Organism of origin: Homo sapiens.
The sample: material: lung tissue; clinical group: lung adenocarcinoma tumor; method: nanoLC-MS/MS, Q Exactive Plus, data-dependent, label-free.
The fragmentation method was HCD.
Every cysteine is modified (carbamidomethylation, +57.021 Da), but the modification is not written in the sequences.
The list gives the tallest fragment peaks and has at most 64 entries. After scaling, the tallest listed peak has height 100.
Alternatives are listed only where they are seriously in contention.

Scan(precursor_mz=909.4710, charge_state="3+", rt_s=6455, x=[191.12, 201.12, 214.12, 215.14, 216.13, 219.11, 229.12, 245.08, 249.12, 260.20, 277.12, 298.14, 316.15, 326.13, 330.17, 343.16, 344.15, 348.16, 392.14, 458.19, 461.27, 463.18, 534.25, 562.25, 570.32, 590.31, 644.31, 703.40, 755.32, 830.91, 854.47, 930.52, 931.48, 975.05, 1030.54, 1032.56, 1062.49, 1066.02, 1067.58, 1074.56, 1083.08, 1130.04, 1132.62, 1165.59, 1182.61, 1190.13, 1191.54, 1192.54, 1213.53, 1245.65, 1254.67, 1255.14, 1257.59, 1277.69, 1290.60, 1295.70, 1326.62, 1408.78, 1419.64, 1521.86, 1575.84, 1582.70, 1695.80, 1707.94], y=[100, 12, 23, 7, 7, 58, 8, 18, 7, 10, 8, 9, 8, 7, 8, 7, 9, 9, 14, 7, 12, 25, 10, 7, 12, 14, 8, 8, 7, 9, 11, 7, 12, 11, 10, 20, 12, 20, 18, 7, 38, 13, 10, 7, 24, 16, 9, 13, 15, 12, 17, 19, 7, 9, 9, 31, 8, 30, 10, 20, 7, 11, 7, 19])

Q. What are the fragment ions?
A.
260.20  y2
461.27  y4
590.31  y5
703.40  y6
930.52  y8
1067.58  y9
1182.61  y10
1295.70  y11
1408.78  y12
1521.86  y13
1707.94  y14
854.47  y14(2+)
975.05  y16(2+)
1032.56  y17(2+)
1083.08  y18(2+)
1132.62  y19(2+)
1190.13  y20(2+)
219.11  b2
348.16  b3
463.18  b4
562.25  b5
1165.59  y10-NH3
1277.69  y11-H2O
1074.56  y18-NH3(2+)
1245.65  y21-H2O(2+)
191.12  a2
201.12  internal-VT
216.13  internal-SK
229.12  internal-DL
245.08  internal-EN(deam)
249.12  internal-FE-CO
277.12  internal-FE
298.14  internal-N(deam)VT-H2O
316.15  internal-N(deam)VT
326.13  internal-EN(deam)V-H2O
330.17  internal-TDL
344.15  internal-EN(deam)V
392.14  internal-FEN(deam)

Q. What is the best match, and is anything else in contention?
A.
1. AFEN(deam)VTDLQWLILDHNLLENSKI: 0.99

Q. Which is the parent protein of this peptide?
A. Lumican (LUM, P51884), residues 85 to 107.

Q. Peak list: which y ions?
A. y2, y4, y5, y6, y8, y9, y10, y11, y12, y13, y14, y16, y17, y18, y19 and y20.